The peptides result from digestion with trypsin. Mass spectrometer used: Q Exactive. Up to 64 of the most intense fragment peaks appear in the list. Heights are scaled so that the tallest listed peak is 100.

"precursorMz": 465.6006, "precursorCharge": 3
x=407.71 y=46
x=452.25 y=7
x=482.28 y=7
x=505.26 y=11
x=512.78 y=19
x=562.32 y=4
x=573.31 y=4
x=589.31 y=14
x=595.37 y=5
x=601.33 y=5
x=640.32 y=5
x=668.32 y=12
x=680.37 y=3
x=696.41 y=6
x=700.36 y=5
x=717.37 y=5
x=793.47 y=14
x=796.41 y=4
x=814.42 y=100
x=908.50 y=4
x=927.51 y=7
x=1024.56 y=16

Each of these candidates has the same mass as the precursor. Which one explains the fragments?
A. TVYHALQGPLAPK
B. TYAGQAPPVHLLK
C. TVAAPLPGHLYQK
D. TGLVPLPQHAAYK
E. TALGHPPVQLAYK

D

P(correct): 0.99
Assignments: y7++ 407.71; y4 452.25; int. PQHAA 505.26; y9++ 512.78; y10++ 562.32; int. PLPQH 573.31; y5 589.31; int. PQHAAY 668.32; y6 717.37; y7 814.42; y8 927.51; y9 1024.56
Another precursor seems to contribute: LLEEDPTLVHAR, charge 3, m/z 464.92; its peaks: y4 482.28; y5 595.37; y6 696.41; y7 793.47; y8 908.50